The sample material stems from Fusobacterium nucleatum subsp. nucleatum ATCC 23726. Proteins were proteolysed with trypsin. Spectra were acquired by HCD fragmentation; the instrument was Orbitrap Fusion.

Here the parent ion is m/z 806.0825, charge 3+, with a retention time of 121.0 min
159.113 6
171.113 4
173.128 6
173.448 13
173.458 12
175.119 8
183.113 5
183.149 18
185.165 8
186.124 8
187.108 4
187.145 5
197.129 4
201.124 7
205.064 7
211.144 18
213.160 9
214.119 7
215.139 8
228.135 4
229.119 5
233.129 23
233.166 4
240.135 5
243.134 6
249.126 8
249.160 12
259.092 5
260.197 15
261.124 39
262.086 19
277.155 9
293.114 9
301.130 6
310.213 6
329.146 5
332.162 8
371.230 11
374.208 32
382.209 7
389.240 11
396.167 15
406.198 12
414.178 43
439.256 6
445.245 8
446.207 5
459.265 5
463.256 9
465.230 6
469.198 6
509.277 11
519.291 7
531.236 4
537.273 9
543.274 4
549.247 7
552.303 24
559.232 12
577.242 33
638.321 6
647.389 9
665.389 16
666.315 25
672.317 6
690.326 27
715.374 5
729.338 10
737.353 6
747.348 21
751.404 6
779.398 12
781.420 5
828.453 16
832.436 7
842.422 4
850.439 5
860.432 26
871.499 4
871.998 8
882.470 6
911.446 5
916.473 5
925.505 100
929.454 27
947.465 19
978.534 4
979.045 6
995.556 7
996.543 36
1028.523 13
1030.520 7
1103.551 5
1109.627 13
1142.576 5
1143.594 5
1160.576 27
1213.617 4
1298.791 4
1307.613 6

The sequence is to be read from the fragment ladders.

The precursor, m/z 806.0825 with charge state 3+, has neutral mass 2415.226 Da.

y ladder from the C-terminus, baseline water + proton = 19.018:
y2 260.197: +241.179 = a gap that fits K + L/I (order open)
y3 389.240: +129.043 = E
y4 552.303: +163.063 = Y
y5 665.389: +113.086 = L/I
y6 828.453: +163.064 = Y
y7 925.505: +97.052 = P
y8 996.543: +71.038 = A
y9 1109.627: +113.084 = L/I
Last y ion to MH+: 1306.61 = an open gap

b series (read from the N-terminus; start 1.007, a proton):
b(n) 414.178: +413.171 = an open gap
b(n) 577.242: +163.064 = Y
b(n) 690.326: +113.084 = L/I
b(n) 747.348: +57.022 = G
b(n) 860.432: +113.084 = L/I
b(n) 947.465: +87.033 = S
b(n) 1103.551: +156.086 = a gap that fits R, or G + V (order open)
b(n) 1160.576: +57.025 = G
b(n) 1307.613: +147.037 = M(+15.99)

Putting the steps together: [413.171]YLGLS[156.086]GM[Oxidation]LAPYLYE[241.179]. This is not a full sequence. Any L could be I.

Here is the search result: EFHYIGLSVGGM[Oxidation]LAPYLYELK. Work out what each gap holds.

The gap of 413.171 is EFH, calculated 413.170.
The gap of 156.086 is VG, calculated 156.090.
The gap of 241.179 is LK, calculated 241.179.
Total: 2415.218 Da calculated, 2415.226 Da from the precursor.

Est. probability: 0.99
Fragment matches: internal SV-CO 159.113, internal IG 171.113, internal LS-CO 173.128, internal LS-H2O 183.113, internal SV 187.108, internal LS 201.124, internal GM[Oxidation] 205.064, internal VGG 214.119, internal EL-CO 215.139, internal PY-CO 233.129, internal EL 243.134, a2 249.126, internal YI-CO 249.160, y2 260.197, internal PY 261.124, internal GGM[Oxidation] 262.086, internal YI 277.155, internal YE 293.114, internal HY 301.130, internal M[Oxidation]LA 332.162, y3-H2O 371.230, internal PYL 374.208, y3 389.240, b3-H2O 396.167, internal LYE 406.198, b3 414.178, internal LAPY 445.245, y7^2 463.256, b8-H2O^2 465.230, internal PYLY 537.273, b10-H2O^2 543.274, a4 549.247, y4 552.303, b4-H2O 559.232, b4 577.242, y5 665.389, internal PYLYE 666.315, b5-H2O 672.317, b5 690.326, b6-H2O 729.338, b6 747.348, internal PYLYEL 779.398, y6 828.453, a7 832.436, b7-H2O 842.422, b7 860.432, y7 925.505, b8-H2O 929.454, b8 947.465, y8-H2O 978.534, y8 996.543, b9-H2O 1028.523, b10 1103.551, y9 1109.627, b11-H2O 1142.576, b11 1160.576, b12 1307.613